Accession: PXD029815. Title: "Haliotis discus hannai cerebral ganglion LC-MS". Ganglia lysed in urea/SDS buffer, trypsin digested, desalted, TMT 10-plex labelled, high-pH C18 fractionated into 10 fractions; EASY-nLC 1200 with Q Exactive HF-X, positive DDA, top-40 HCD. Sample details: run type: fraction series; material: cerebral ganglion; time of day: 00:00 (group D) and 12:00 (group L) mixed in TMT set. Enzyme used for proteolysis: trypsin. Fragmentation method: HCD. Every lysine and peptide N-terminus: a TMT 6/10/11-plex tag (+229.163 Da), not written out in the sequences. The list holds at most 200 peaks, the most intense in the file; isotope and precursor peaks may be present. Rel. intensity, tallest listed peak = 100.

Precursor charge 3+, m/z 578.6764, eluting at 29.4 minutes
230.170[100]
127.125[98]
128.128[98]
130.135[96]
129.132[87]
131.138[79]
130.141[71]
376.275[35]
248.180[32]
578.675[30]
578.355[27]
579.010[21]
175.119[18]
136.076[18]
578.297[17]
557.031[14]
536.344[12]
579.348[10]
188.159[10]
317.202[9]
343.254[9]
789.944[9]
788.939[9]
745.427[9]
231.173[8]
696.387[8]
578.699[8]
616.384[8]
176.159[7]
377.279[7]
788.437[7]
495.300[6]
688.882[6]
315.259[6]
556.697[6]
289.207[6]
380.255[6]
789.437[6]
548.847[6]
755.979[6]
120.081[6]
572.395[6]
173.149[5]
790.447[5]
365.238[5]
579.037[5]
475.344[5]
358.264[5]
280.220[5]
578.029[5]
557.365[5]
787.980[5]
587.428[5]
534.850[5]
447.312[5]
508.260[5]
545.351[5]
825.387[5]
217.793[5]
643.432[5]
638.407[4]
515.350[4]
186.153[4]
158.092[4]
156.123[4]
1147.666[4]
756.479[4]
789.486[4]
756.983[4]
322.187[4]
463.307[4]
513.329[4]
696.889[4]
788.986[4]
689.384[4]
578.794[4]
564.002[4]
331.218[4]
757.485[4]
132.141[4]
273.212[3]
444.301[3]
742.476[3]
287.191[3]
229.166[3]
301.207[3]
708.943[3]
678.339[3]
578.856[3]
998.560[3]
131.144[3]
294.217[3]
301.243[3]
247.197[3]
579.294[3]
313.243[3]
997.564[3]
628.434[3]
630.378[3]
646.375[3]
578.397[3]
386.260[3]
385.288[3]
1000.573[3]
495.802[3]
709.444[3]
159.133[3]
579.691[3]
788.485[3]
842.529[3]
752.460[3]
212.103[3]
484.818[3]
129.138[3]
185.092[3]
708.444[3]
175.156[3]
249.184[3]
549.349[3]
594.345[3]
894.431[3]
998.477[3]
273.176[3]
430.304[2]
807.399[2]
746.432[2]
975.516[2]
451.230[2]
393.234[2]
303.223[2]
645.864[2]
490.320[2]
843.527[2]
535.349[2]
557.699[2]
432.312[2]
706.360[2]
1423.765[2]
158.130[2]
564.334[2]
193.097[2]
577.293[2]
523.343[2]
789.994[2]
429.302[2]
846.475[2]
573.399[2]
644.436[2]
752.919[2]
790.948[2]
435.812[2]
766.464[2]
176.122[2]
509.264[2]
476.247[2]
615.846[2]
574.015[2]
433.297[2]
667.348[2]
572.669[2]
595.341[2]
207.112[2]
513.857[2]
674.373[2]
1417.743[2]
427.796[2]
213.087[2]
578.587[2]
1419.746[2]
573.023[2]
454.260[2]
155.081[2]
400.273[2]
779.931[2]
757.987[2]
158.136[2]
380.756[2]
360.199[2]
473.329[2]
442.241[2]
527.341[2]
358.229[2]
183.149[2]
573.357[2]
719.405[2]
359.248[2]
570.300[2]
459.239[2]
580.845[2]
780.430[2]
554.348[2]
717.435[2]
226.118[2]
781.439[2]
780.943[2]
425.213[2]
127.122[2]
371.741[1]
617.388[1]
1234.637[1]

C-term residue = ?
Lysine, K.

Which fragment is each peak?
376.275 [y1]; 380.255 [y4^2+]; 495.300 [y6^2+]; 595.341 [y8^2+]; 645.864 [y9^2+]; 696.387 [y10^2+]; 343.254 [b1]; 444.301 [b2]; 545.351 [b3]; 616.384 [b4]; 745.427 [b5]; 846.475 [b6]; 975.516 [b7]; 358.264 [y1-H2O]; 359.248 [y1-NH3]; 515.350 [y2-NH3]; 628.434 [y3-NH3]; 742.476 [y4-NH3]; 371.741 [y4-NH3^2+]; 527.341 [b3-H2O]; 315.259 [a1]; 717.435 [a5]; 572.669 [prec-H2O^3+]; 578.675 [prec^3+]; 230.170 [whole tag]; 127.122 [tag reporter]; 127.125 [tag reporter]; 128.128 [tag reporter]; 129.132 [tag reporter]; 129.138 [tag reporter]; 130.135 [tag reporter]; 130.141 [tag reporter]; 131.138 [tag reporter]; 131.144 [tag reporter]; 132.141 [tag reporter iso1]; 231.173 [whole tag iso1]; 377.279 [y1 iso1]; 380.756 [y4^2+ iso1]; 495.802 [y6^2+ iso1]; 617.388 [b4 iso1]; 696.889 [y10^2+ iso1]; 746.432 [b5 iso1]

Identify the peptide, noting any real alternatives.
LTTAETENLRK
Probability: 0.99

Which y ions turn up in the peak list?
y1, y4, y6, y8, y9 and y10.

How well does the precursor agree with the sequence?
Using the theoretical m/z of 578.6769, one obtains an error of -0.9 ppm.